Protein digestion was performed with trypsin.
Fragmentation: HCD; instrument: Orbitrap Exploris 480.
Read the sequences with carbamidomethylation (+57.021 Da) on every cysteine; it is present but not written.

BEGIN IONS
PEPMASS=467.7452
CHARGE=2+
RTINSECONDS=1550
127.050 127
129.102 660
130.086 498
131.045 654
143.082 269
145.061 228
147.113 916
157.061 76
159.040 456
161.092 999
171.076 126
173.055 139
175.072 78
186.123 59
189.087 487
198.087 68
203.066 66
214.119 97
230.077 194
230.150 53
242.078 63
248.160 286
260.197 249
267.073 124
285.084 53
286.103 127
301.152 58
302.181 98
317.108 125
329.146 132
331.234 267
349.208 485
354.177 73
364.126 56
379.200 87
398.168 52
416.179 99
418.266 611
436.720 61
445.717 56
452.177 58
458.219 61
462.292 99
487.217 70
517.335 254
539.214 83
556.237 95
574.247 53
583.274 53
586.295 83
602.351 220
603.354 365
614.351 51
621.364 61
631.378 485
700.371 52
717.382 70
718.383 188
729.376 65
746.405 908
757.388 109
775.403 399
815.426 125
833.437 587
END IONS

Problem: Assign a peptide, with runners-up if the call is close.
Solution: TSDNVSAIK
Estimated probability: 0.99

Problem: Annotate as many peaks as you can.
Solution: a2 at 161.092 | y1 at 147.113 | y7 at 746.405 | y1-H2O at 129.102 | y4 at 418.266 | y8 at 833.437 | y1-NH3 at 130.086 | b2 at 189.087 | y6 at 631.378 | y3 at 331.234 | y5 at 517.335 | y2 at 260.197 | internal-DN at 230.077 | internal-DNV at 329.146 | b3-H2O at 286.103 | b2-H2O at 171.076 | y8-H2O at 815.426 | internal-SDN at 317.108 | internal-SDNV at 416.179 | internal-NV at 214.119 | internal-SD-CO at 175.072 | internal-SD at 203.066 | y7-NH3 at 729.376 | internal-NV-CO at 186.123 | internal-NVS at 301.152 | y6-NH3 at 614.351

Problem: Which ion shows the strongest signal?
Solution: The peak at m/z 161.092 is a2: the first 2 residues (TS), charge 1+, minus CO.

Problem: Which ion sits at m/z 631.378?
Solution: That's y6 at m/z 631.378, in other words the last 6 residues (NVSAIK), charge 1+.